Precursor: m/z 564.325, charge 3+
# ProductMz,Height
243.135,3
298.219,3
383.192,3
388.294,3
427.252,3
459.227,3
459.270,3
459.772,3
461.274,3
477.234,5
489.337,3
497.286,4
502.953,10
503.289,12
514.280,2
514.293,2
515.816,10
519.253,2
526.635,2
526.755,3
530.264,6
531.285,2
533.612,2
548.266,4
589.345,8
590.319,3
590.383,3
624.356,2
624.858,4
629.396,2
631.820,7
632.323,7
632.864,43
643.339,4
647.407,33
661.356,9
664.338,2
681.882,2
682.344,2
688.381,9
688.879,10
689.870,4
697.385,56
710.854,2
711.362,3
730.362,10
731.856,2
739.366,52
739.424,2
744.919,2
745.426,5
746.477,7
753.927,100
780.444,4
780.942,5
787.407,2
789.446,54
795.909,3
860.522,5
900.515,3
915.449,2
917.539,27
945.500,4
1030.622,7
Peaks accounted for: 243.135 (internal-LE), 388.294 (y3+), 427.252 (b4+), 459.270 (y9++), 477.234 (internal-LESF), 489.337 (y4+), 502.953 (y14+++), 503.289 (y14+++ isotope), 514.293 (b5+), 515.816 (y10++), 526.635 (y15+++), 589.345 (y11++), 590.383 (y5+), 624.356 (y12-NH3++), 629.396 (y6-H2O+), 632.864 (y12++), 643.339 (b6-H2O+), 647.407 (y6+), 661.356 (b6+), 688.381 (y13-H2O++), 688.879 (y13-NH3++), 697.385 (y13++), 744.919 (y14-H2O++), 745.426 (y14-NH3++), 746.477 (y7+), 753.927 (y14++), 780.444 (y15-H2O++), 780.942 (y15-NH3++), 789.446 (y15++), 860.522 (y8+), 900.515 (y9-NH3+), 917.539 (y9+), 945.500 (b9+), 1030.622 (y10+)
Putative peptide: LALESFLGNVGTTLKK, probability 0.99
Elemental formula: C77H131N19O23 | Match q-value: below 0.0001 | From protein: DNA-binding protein HU-beta (hupB, A0A1G5JGU9) | Position in protein: 23-38 | Order taken from the database: L14-K16

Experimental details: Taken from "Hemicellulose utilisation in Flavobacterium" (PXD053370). Sampled organism(s): Flavobacterium sp. F52. Cultures harvested at mid-late growth, lysed by boiling in LDS buffer, single SDS-PAGE gel band excised, reduced/alkylated, trypsin digested; nanoLC-ESI-MS/MS on Orbitrap Fusion, 60 min gradient, 25 cm column; MaxQuant LFQ. The sample: strain: DSM2064 (UW101); material: whole cells; medium: minimal A medium with xyloglucan. The sample was digested using trypsin. Tandem mass spectra were obtained on Orbitrap Fusion.